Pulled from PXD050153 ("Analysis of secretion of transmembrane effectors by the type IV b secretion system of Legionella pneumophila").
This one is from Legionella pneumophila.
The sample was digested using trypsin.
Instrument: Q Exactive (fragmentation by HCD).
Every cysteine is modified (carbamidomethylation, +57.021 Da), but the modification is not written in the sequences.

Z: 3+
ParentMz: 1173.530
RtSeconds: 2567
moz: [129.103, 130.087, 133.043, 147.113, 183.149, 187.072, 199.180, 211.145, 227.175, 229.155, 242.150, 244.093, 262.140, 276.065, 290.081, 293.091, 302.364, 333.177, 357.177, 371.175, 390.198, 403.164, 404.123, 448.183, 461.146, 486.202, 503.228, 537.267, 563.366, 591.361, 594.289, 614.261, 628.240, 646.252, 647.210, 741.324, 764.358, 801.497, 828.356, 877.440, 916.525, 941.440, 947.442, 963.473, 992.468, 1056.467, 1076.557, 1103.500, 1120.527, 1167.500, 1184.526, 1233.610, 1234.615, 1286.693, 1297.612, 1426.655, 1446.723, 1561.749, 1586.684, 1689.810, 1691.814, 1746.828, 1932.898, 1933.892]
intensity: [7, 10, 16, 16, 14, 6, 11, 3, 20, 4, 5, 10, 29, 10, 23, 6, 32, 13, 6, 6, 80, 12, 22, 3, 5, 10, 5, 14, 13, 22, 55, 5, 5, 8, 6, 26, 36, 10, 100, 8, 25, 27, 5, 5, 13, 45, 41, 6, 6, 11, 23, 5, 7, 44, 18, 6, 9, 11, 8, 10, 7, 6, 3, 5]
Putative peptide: LLINHPLDCPICDQGGECELQDISM[Oxidation]GFGADK
Confidence in the match: near certain
Mods: oxidation on M25
Molecular formula: C147H232N40O52S4
Calculated mass: 3517.5622 Da
Intensity explained: 91%
Bonds covered: 24 of 30
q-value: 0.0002
Measured neutral mass: 3517.568 Da
Termini: one end was not made by the enzyme
Stretches of unproven order: I3-H5, P6-L7, P10-I11, G16-E17
Peak identities:
129.103 y1-H2O
130.087 y1-NH3
133.043 C(cam) immonium
147.113 y1
183.149 internal PL-CO
187.072 internal GE
199.180 a2
211.145 internal PL
227.175 b2
242.150 internal LQ
244.093 internal DQ
262.140 y2
276.065 internal DC
290.081 internal EC
333.177 y3
357.177 internal LQD
371.175 internal CPI
390.198 y4
403.164 internal CEL
404.123 internal CDQ
461.146 internal CDQG
486.202 internal PLDC
537.267 y5
563.366 a5
591.361 b5
594.289 y6
614.261 internal PICDQ
741.324 y7
764.358 y8-CH4SO
801.497 b7
828.356 y8
877.440 y9-CH4SO
916.525 b8
941.440 y9
992.468 y10-CH4SO
1056.467 y10
1076.557 b9
1120.527 y11-CH4SO
1167.500 y11-NH3
1184.526 y11
1233.610 y12-CH4SO
1234.615 y12-CH4SO isotope
1286.693 b11
1297.612 y12
1426.655 y13
1446.723 b12
1561.749 b13
1586.684 y14
1689.810 b14
1746.828 b15
1932.898 b17
1933.892 b17 isotope